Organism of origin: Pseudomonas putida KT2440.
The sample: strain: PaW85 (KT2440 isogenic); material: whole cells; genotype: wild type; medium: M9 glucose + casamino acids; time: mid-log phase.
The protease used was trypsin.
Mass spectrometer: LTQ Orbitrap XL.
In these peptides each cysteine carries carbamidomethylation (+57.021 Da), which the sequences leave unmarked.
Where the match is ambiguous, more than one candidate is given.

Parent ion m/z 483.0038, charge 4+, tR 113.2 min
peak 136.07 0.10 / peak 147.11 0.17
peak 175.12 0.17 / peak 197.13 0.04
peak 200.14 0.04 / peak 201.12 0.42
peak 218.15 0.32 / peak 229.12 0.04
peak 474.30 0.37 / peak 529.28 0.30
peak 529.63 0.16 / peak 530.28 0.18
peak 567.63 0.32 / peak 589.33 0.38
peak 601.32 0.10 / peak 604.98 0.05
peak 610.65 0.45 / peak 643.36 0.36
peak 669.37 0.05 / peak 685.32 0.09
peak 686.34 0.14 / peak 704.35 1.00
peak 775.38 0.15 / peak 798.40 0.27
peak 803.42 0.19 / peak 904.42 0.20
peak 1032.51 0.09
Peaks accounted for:
147.11 y1
200.14 y2-18
201.12 a2
218.15 y2
229.12 b2
529.28 y14^3
567.63 y15^3
610.65 y16^3
685.32 b6
775.38 y7
904.42 y8
1032.51 y9
Call: VEDARNVLKEGEEIEAK
Estimated probability: 98%
PTMs: none
Elemental formula: C81H137N23O31
Precursor mass error: +0.5 ppm
Matched intensity: 42%
Source protein: 30S ribosomal protein S1 (rpsA, Q88M03)
Protein positions: 506-522
Protein's organism: Pseudomonas putida
Precursor neutral mass: 1927.986 Da
Order not shown by the fragments: A4-N6, V7-L8, G11-E15